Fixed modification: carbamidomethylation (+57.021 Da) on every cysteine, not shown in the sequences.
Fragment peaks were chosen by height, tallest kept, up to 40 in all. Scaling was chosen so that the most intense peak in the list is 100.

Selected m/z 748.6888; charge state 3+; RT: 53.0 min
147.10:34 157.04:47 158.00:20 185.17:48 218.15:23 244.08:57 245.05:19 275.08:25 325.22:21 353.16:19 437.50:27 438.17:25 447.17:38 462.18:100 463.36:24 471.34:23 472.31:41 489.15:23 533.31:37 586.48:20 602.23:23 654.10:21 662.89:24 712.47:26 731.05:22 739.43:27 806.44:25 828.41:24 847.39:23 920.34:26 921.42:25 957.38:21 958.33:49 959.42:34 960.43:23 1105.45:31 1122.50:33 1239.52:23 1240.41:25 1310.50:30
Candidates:
  THHIISN(+0.98)ASCTTNCLAPFAK, probability 80%
  THHIISNASCTTN(+0.98)CLAPFAK, probability 10%
Precursor neutral mass: 2243.045 Da
What each peak is (top candidate):
- 147.10: y1
- 218.15: y2
- 438.17: b8++
- 462.18: y4
- 463.36: y4 13C
- 489.15: b4
- 533.31: y5
- 602.23: b5
- 662.89: b12++
- 806.44: y7
- 847.39: a8 or b15-H2O++
- 920.34: y8
- 1122.50: y10 or b10

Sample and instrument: The sample comes from Filifactor alocis. Plate-grown cells (FAA, anaerobic, 3 days) suspended in PBS, digested with PreOmics iST kit; nano-LC C18 (EASY-Spray) 110 min gradient, Orbitrap Fusion DDA, HCD ion trap MS/MS; pooled reference sample for Progenesis label-free quantification. Recorded for this sample: material: cells; medium: fastidious anaerobe agar; time: 3 days; extract: tryptic digest (PreOmics iST). Protein digestion was performed with trypsin. The instrument in this experiment was Orbitrap Fusion; ions were fragmented by HCD. Fragment m/z values are accurate only to about 0.5.